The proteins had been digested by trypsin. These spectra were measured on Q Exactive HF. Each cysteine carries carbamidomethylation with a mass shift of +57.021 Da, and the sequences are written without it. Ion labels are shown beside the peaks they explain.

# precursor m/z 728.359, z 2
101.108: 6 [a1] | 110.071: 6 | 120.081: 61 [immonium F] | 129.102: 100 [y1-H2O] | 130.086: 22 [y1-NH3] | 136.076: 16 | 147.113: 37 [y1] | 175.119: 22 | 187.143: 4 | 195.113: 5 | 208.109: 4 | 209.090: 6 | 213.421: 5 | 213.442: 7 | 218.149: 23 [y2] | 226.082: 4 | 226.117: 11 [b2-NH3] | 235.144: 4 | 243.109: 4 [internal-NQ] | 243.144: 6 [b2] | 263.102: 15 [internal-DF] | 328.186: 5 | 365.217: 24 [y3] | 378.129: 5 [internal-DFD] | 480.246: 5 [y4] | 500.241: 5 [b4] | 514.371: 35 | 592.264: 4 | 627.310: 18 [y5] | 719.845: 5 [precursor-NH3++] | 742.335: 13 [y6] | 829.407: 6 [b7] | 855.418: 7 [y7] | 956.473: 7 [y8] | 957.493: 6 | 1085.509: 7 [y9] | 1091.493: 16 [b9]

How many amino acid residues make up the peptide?
12 residues in total.

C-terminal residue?
Lysine (K).

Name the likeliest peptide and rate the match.
KNQETLDFDFAK (confidence 99%)

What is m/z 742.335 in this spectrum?
The ion y6 gives the peak at m/z 742.335; it corresponds to the last 6 residues (DFDFAK), charge 1+.

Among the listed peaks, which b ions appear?
b2, b4, b7 and b9.